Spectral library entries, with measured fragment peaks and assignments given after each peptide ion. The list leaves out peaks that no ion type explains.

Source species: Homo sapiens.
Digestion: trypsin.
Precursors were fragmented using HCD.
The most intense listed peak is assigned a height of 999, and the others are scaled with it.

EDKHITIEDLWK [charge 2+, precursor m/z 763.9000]
110.072	155	Imm-H
129.103	606	y1-H2O
130.087	170	y1-NH3
147.113	325	y1
159.092	463	Imm-W
223.156	152	int. HI-CO
244.131	50	int. DK
251.151	192	int. HI
300.172	70	int. LW
315.184	47	y2-H2O
316.166	71	y2-NH3
333.194	519	y2
355.164	72	b3-H2O
358.162	70	int. IED
373.172	63	b3
379.246	77	int. KHI
446.279	302	y3
459.211	67	int. TIED
492.222	620	b4-H2O
510.232	132	b4
532.259	70	b9-H2O++
541.264	74	b9++
561.307	183	y4
577.817	551	y9++
595.323	103	a5
605.307	243	b5-H2O
623.318	302	b5
641.864	329	y10++
690.348	206	y5
699.378	78	y11++
706.355	87	b6-H2O
724.370	89	b6
754.894	939	prec-H2O++
803.433	199	y6
819.440	102	b7-H2O
837.449	116	b7
904.481	999	y7
948.484	49	b8-H2O
1017.566	750	y8
1063.510	146	b9-H2O
1081.522	190	b9
1136.609	62	y9-H2O
1154.625	488	y9
1176.595	162	b10-H2O
1194.603	225	b10
1362.678	78	b11-H2O
1380.684	91	b11
Confidence: 99%